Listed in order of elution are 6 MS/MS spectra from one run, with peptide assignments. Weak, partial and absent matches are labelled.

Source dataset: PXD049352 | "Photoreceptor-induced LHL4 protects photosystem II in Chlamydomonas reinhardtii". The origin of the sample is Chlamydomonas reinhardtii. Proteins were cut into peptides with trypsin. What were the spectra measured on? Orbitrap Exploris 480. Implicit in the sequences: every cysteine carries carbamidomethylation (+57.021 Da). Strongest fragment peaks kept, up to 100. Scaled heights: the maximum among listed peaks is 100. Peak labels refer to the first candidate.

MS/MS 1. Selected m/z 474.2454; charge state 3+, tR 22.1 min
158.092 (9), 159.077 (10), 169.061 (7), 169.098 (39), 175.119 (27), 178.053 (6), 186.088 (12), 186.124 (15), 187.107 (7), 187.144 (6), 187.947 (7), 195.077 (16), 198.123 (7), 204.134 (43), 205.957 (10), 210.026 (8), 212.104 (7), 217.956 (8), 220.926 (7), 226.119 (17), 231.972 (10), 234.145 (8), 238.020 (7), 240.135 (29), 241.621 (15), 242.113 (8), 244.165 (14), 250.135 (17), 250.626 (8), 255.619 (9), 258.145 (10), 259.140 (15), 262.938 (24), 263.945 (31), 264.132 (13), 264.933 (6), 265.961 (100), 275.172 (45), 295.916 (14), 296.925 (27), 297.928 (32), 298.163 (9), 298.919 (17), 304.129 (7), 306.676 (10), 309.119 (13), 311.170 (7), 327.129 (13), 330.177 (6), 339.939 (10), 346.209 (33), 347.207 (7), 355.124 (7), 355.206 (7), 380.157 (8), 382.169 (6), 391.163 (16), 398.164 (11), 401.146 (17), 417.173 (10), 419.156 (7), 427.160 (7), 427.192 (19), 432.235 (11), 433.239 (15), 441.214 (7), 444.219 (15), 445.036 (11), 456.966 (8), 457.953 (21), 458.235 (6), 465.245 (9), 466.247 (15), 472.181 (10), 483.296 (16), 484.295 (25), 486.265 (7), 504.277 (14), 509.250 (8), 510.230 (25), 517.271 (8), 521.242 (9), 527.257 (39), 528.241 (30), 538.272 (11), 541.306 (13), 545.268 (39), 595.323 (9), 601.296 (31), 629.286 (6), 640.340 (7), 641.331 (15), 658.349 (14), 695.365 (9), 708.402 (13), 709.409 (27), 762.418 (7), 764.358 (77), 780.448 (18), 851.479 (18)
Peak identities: no ion series assigned
Peptide call: not identified
Measured neutral mass: 1419.714 Da

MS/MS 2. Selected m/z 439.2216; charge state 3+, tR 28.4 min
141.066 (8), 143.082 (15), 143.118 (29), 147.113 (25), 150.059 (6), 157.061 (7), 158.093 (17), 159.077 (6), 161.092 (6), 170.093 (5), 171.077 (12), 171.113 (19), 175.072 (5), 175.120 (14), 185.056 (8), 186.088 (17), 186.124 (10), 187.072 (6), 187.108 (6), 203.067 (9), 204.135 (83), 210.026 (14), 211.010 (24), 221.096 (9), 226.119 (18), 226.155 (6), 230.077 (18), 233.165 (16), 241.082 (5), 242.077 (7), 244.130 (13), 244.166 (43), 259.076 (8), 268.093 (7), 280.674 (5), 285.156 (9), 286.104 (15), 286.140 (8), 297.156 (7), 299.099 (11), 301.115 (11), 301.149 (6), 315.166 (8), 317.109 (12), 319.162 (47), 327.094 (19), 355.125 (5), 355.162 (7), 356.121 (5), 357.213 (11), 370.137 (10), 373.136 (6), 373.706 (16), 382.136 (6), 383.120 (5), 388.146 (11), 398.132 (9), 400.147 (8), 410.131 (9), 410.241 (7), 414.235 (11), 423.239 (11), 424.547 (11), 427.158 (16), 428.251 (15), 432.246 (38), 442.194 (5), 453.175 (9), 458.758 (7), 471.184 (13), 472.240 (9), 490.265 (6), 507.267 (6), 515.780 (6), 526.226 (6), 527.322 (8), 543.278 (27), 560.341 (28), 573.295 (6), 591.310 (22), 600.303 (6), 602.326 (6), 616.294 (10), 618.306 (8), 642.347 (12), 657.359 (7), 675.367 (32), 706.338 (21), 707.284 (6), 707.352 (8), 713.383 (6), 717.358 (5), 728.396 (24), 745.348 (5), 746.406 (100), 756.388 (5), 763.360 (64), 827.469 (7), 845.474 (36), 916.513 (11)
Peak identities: [(147.113, "y1"), (204.135, "y2"), (319.162, "y3"), (432.246, "y4"), (560.341, "y5"), (280.674, "y5++"), (675.367, "y6"), (746.406, "y7"), (373.706, "y7++"), (845.474, "y8"), (423.239, "y8++"), (916.513, "y9"), (458.758, "y9++"), (515.780, "y10++"), (573.295, "y11++"), (171.077, "b2"), (286.104, "b3"), (400.147, "b4"), (471.184, "b5"), (186.124, "y2-H2O"), (187.108, "y2-NH3"), (301.149, "y3-H2O"), (414.235, "y4-H2O"), (657.359, "y6-H2O"), (728.396, "y7-H2O"), (827.469, "y8-H2O"), (507.267, "y10-NH3++"), (268.093, "b3-H2O"), (382.136, "b4-H2O"), (383.120, "b4-NH3"), (453.175, "b5-H2O"), (143.082, "a2"), (143.118, "int. AV-CO"), (157.061, "int. S(-18.01)D-CO"), (158.093, "int. NA-CO"), (159.077, "int. AD-CO"), (171.113, "int. AV"), (185.056, "int. S(-18.01)D"), (186.088, "int. NA"), (187.072, "int. AD"), (230.077, "int. DN"), (244.130, "int. DK"), (285.156, "int. NAV"), (286.140, "int. VAD"), (299.099, "int. S(-18.01)DN"), (301.115, "int. DNA"), (315.166, "int. ADK"), (357.213, "int. DKI"), (370.137, "int. S(-18.01)DNA"), (428.251, "int. ADKI"), (472.240, "int. DKID")]
Peptide call: TS(-18.01)DNAVADKIDGK
Conf.: 0.45
Could also be: T(-18.01)SDNAVADKIDGK (confidence 0.40)
Protein match: Flagellar associated protein (CHLRE_02g081050v5, A0A2K3E0J7)
Measured neutral mass: 1314.643 Da

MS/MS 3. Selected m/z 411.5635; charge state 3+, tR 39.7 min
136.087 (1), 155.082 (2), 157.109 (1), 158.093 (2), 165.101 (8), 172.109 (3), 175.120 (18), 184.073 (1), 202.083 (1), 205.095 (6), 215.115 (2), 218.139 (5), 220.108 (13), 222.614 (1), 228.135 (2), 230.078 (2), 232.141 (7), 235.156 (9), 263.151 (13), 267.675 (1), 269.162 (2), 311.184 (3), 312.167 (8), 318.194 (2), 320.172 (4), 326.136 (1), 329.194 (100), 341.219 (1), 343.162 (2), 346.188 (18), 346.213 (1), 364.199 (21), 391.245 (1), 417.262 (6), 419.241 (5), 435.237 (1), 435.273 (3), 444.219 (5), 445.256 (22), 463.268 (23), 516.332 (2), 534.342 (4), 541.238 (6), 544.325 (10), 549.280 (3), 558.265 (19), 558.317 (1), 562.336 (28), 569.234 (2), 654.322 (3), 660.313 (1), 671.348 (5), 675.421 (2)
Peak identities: [(175.120, "y1"), (232.141, "y2"), (329.194, "y3"), (165.101, "y3++"), (444.219, "y4"), (222.614, "y4++"), (558.265, "y5"), (671.348, "y6"), (263.151, "b2"), (364.199, "b3"), (463.268, "b4"), (562.336, "b5"), (675.421, "b6"), (157.109, "y1-H2O"), (158.093, "y1-NH3"), (215.115, "y2-NH3"), (311.184, "y3-H2O"), (312.167, "y3-NH3"), (541.238, "y5-NH3"), (654.322, "y6-NH3"), (346.188, "b3-H2O"), (445.256, "b4-H2O"), (544.325, "b5-H2O"), (235.156, "a2"), (435.273, "a4"), (534.342, "a5"), (155.082, "int. PG"), (202.083, "int. ND-CO"), (228.135, "int. IN"), (230.078, "int. ND"), (343.162, "int. IND")]
Peptide call: (+26.02)-VHTVVINDPGR
Conf.: 0.90
Bond coverage: 9 of 10
Protein match: Photosystem II CP47 reaction center protein (psbB, P37255)
Measured neutral mass: 1231.669 Da

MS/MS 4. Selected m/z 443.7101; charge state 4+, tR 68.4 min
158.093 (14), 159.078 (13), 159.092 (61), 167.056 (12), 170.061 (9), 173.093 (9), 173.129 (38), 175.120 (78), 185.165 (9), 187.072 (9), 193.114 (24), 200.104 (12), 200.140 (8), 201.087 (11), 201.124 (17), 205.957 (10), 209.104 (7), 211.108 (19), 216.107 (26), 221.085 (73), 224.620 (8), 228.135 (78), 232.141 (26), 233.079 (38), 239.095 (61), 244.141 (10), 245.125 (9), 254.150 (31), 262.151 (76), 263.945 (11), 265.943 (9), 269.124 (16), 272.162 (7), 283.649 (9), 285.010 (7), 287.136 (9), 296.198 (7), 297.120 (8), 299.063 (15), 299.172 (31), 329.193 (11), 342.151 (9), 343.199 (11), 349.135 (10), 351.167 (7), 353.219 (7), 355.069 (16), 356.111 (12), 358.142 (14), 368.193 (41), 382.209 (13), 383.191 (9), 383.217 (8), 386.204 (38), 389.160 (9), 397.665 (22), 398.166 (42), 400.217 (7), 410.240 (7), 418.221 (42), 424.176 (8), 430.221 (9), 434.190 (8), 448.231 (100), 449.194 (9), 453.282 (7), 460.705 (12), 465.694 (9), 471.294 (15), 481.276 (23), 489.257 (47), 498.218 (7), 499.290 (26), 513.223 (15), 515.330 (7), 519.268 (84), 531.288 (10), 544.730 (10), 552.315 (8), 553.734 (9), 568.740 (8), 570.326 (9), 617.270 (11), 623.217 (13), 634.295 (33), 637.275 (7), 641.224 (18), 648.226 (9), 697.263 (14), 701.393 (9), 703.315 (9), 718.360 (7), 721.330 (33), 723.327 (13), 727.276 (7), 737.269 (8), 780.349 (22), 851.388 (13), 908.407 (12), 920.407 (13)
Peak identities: [(175.120, "y1"), (262.151, "y2"), (448.231, "y3"), (224.620, "y3++"), (519.268, "y4"), (634.295, "y5"), (721.330, "y6"), (637.275, "y12++"), (228.135, "b2"), (299.172, "b3"), (386.204, "b4"), (499.290, "b5"), (570.326, "b6"), (723.327, "b7"), (780.349, "b8"), (851.388, "b9"), (158.093, "y1-NH3"), (244.141, "y2-H2O"), (245.125, "y2-NH3"), (430.221, "y3-H2O"), (216.107, "y3-NH3++"), (617.270, "y5-NH3"), (703.315, "y6-H2O"), (211.108, "b2-NH3"), (368.193, "b4-H2O"), (481.276, "b5-H2O"), (552.315, "b6-H2O"), (920.407, "b10-H2O"), (200.140, "a2"), (471.294, "a5"), (159.078, "int. AS"), (173.129, "int. SL-CO"), (187.072, "int. DA"), (200.104, "int. QA"), (201.124, "int. SL"), (254.150, "int. ASL-H2O"), (269.124, "int. QAS-H2O"), (272.162, "int. ASL"), (287.136, "int. QAS"), (343.199, "int. ASLA"), (400.217, "int. QASL"), (159.092, "immonium W")]
Peptide call: VQASLAEGASLSDAWSR + an aluminium ion in place of three protons (+23.958 Da) (site open)
Conf.: 0.90
Protein match: Photosystem II CP47 reaction center protein (psbB, P37255)
Measured neutral mass: 1770.811 Da

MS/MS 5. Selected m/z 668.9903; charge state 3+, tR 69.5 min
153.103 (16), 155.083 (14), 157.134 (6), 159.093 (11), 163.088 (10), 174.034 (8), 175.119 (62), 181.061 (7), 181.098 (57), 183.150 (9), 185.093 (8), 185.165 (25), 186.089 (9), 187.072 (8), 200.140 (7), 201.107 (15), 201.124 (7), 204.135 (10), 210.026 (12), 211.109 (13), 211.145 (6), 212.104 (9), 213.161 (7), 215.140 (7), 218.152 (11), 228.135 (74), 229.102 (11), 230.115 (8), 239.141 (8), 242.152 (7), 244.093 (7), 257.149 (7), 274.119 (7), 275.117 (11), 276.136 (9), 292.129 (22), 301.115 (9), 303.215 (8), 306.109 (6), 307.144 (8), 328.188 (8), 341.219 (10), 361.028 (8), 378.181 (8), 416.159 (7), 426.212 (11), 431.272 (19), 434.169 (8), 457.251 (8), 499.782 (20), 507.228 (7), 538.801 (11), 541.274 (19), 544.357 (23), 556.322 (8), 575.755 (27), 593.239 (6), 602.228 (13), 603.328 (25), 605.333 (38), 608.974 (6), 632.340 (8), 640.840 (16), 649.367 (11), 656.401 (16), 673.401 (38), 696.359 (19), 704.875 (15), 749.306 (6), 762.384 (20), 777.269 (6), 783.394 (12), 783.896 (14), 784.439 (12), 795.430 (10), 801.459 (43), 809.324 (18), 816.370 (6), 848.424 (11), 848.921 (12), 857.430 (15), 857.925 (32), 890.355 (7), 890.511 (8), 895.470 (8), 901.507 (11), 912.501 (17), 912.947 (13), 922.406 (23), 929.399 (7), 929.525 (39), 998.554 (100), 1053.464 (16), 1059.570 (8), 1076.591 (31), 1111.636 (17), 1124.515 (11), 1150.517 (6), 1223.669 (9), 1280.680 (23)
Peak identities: [(175.119, "y1"), (303.215, "y2"), (431.272, "y3"), (544.357, "y4"), (673.401, "y5"), (801.459, "y6"), (929.525, "y7"), (1076.591, "y8"), (538.801, "y8++"), (1223.669, "y9"), (1280.680, "y10"), (640.840, "y10++"), (704.875, "y11++"), (762.384, "y12++"), (857.430, "y13++"), (292.129, "b2"), (784.439, "y6-NH3"), (912.501, "y7-NH3"), (1059.570, "y8-NH3"), (603.328, "y9-H2O++"), (632.340, "y10-NH3++"), (696.359, "y11-NH3++"), (848.424, "y13-H2O++"), (848.921, "y13-NH3++"), (912.947, "y14-NH3++"), (274.119, "b2-H2O"), (301.115, "int. DQG"), (434.169, "int. QW(+3.99)D"), (159.093, "immonium W")]
Peptide call: YQW(+3.99)DQGFFQQEIQKR
Conf.: 0.90
Elemental formula: C91H129N25O27
Bond coverage: 13 of 14
Protein match: Photosystem II CP47 reaction center protein (psbB, P37255)
Measured neutral mass: 2003.949 Da

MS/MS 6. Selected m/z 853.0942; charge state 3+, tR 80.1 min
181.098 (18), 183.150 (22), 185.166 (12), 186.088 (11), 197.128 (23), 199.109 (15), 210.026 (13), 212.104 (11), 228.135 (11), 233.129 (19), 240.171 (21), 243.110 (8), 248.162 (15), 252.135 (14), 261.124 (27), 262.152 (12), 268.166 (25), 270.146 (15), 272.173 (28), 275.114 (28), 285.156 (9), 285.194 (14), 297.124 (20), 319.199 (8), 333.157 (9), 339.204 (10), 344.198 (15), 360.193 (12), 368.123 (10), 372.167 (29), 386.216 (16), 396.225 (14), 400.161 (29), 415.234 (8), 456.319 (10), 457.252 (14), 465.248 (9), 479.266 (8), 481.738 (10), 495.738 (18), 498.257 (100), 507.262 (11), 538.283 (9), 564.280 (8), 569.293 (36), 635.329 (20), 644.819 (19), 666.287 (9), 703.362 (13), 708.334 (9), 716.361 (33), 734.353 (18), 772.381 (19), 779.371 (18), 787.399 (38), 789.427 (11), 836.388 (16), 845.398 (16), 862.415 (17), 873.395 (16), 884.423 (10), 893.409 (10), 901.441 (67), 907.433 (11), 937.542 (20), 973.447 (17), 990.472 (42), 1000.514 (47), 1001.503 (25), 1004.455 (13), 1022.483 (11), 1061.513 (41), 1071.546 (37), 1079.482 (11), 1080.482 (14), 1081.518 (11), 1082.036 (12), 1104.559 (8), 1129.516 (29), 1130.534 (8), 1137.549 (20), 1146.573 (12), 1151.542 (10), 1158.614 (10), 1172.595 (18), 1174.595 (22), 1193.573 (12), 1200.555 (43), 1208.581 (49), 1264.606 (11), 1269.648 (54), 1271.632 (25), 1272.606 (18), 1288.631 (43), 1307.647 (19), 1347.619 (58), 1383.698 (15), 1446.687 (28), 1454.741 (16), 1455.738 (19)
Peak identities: no ion series assigned
Peptide call: no reliable match
Measured neutral mass: 2556.261 Da